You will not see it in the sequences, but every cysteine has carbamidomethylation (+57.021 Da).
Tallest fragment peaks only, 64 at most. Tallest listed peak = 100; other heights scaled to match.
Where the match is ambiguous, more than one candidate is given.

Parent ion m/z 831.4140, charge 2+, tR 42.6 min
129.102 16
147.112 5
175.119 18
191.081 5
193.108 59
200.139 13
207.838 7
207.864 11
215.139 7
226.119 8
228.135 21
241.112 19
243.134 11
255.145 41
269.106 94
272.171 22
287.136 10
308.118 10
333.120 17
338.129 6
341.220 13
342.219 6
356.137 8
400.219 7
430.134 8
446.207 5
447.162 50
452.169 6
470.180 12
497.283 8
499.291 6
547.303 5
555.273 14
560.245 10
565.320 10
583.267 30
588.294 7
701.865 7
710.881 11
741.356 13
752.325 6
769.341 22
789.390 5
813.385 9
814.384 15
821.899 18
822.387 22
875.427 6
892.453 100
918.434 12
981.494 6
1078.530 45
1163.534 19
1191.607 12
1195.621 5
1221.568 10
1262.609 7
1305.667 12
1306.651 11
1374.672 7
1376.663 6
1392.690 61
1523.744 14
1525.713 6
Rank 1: ATNLVGTDEVN(deam)CVLR 40%
Peak assignments:
| m/z | ion |
|---|---|
| 175.12 | y1+ |
| 547.30 | y4+ |
| 1163.53 | y10+ |
| 1262.61 | y11+ |
| 287.14 | b3+ |
| 400.22 | b4+ |
| 499.29 | b5+ |

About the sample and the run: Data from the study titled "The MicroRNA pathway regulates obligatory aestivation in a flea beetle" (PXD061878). Species sampled: Psylliodes chrysocephalus. Recorded for this sample: material: whole body, adult females (pool of 4). The proteins underwent trypsin digestion. The instrument in this experiment was Q Exactive; ions were fragmented by HCD.